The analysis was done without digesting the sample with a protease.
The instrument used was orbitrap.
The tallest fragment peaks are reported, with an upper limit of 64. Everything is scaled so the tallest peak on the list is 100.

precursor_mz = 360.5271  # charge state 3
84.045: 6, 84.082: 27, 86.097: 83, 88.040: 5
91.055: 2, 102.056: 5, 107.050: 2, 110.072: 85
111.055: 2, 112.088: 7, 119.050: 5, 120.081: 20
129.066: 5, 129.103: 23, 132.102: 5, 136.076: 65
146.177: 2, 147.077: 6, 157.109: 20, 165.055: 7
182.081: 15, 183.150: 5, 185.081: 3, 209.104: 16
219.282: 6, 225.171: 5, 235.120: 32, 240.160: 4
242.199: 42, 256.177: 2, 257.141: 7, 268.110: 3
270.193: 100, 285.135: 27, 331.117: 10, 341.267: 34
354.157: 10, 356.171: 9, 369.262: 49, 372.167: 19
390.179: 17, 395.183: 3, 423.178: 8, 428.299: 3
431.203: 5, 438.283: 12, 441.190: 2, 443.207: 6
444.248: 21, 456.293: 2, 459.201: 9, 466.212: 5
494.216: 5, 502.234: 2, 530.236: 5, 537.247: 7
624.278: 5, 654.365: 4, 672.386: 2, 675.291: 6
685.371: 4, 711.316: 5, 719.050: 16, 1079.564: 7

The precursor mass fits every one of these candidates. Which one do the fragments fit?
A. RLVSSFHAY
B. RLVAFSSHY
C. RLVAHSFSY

Final answer: A, RLVSSFHAY.

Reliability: 99%
Fragment annotation: imm. L/I (86.097) | imm. H (110.072) | imm. R-NH3 (112.088) | imm. F (120.081) | imm. Y (136.076) | y1 (182.081) | HA internal (209.104) | a2 (242.199) | FH-CO internal (257.141) | b2 (270.193) | FH internal (285.135) | a3 (341.267) | FHA internal (356.171) | b3 (369.262) | y3-H2O (372.167) | y3 (390.179) | a4 (428.299) | b4-H2O (438.283) | SFHA internal (443.207) | b4 (456.293) | SSFH internal (459.201) | y4 (537.247) | y5 (624.278) | b6-H2O (672.386) | y6 (711.316) | precursor (1079.564)